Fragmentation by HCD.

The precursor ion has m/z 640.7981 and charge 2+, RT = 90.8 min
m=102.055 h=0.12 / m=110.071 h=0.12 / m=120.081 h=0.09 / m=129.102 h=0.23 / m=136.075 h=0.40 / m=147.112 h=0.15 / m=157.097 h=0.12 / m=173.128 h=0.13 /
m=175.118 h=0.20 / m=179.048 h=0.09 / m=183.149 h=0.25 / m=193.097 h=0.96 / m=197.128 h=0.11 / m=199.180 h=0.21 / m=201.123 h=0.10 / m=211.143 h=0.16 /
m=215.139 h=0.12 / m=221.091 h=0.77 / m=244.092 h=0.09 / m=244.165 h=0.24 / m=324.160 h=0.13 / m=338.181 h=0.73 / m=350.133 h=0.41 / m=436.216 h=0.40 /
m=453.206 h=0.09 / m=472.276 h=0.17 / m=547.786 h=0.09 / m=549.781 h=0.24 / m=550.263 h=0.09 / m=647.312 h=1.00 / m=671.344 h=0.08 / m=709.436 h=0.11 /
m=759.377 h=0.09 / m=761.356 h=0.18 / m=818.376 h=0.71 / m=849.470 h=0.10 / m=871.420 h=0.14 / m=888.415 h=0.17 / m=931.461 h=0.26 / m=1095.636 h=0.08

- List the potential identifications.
  GYEIGNPPDYR
Certainty: very strong, 99%

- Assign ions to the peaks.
  y1 = 175.118, y2 = 338.181, y3 = 453.206, y4 = 550.263, y5 = 647.312, y5^2+ = 324.160, y6 = 761.356, y7 = 818.376, y8 = 931.461, b2 = 221.091, b3 = 350.133, a2 = 193.097, immonium E = 102.055, immonium Y = 136.075

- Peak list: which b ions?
  b2 and b3.

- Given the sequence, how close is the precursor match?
  We calculate m/z 640.7989, so the error is -1.3 ppm.

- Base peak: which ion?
  At m/z 647.312: y5, corresponding to the last 5 residues (PPDYR), charge 1+.

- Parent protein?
  Low molecular weight phosphotyrosine protein phosphatase (ACP1, P24666), residues 49 to 59.